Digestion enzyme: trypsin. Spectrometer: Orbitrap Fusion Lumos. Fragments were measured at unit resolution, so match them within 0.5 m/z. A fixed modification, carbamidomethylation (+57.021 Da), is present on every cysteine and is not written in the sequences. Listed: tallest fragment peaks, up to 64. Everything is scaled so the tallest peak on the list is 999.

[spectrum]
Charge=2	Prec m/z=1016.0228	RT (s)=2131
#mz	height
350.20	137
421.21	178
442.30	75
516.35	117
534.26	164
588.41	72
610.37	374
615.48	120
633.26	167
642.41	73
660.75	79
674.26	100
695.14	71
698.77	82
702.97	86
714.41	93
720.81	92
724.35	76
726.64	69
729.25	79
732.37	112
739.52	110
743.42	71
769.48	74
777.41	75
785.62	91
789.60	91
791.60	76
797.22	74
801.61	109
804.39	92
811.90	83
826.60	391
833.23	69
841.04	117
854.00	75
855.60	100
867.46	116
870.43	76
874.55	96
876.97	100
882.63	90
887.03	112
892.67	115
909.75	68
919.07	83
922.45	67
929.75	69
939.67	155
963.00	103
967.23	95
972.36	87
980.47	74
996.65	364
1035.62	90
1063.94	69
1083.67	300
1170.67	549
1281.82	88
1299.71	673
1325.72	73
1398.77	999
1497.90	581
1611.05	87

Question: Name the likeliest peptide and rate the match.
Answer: SFDALVVESSGISEPAPVAR, 99%

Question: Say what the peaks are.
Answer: 1398.77: y14+, 1299.71: y13+, 1497.90: y15+, 1170.67: y12+, 826.60: y8+, 610.37: y6+, 996.65: y10+, 1083.67: y11+, 421.21: b4+, 633.26: b6+, 534.26: b5+, 939.67: y9+, 350.20: b3+, 615.48: b6-H2O+, 516.35: b5-H2O+, 732.37: b7+, 739.52: y7+, 714.41: b7-H2O+, 1035.62: b10+, 1611.05: y16+, 442.30: y4+, 797.22: y16-H2O++, 922.45: y9-NH3+

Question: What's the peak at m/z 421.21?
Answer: The ion observed at m/z 421.21 is b4+. It represents the first 4 residues (SFDA), charge 1+.

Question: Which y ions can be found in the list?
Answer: y4, y6, y7, y8, y9, y10, y11, y12, y13, y14, y15 and y16.

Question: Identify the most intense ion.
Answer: Peak at m/z 1398.77, assigned y14+: the last 14 residues (VESSGISEPAPVAR), charge 1+.